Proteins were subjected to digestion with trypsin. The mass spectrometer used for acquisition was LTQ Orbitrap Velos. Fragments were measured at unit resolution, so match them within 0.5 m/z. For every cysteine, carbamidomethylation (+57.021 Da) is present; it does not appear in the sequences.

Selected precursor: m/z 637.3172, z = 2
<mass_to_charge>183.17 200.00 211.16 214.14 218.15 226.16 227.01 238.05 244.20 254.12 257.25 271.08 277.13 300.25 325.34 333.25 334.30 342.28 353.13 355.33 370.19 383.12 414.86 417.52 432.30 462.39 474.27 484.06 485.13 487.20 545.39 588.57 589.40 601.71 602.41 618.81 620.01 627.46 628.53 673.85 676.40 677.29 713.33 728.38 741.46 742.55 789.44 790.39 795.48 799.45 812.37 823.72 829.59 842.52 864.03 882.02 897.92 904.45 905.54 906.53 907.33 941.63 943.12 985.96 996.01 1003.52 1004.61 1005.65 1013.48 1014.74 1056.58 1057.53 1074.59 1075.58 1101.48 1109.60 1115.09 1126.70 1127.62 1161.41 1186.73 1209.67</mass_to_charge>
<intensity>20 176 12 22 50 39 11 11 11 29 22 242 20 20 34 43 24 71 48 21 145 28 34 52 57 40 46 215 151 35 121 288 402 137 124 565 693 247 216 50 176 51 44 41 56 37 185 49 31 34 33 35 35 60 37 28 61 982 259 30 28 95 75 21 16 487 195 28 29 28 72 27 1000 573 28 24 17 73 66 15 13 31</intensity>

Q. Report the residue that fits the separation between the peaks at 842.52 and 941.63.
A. The step is 99.11; valine (V) has residue mass 99.07 and matches it.

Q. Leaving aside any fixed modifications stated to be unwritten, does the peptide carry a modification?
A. No reportable modification.

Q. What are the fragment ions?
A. 183.17 (b2-NH3), 200.00 (b2), 218.15 (y2), 254.12 (b3-NH3), 271.08 (b3), 333.25 (y3), 342.28 (a4), 353.13 (b4-NH3), 370.19 (b4), 432.30 (y4), 601.71 (y11++), 676.40 (y6), 677.29 (y6 13C), 713.33 (b7), 789.44 (y7), 790.39 (y7 13C), 842.52 (b8), 904.45 (y8), 905.54 (y8 13C), 941.63 (b9), 1003.52 (y9), 1004.61 (y9 13C), 1074.59 (y10), 1075.58 (y10 13C), 1109.60 (b11-H2O)

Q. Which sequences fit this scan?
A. AQAVDLDEVDAK [very strong, 99%]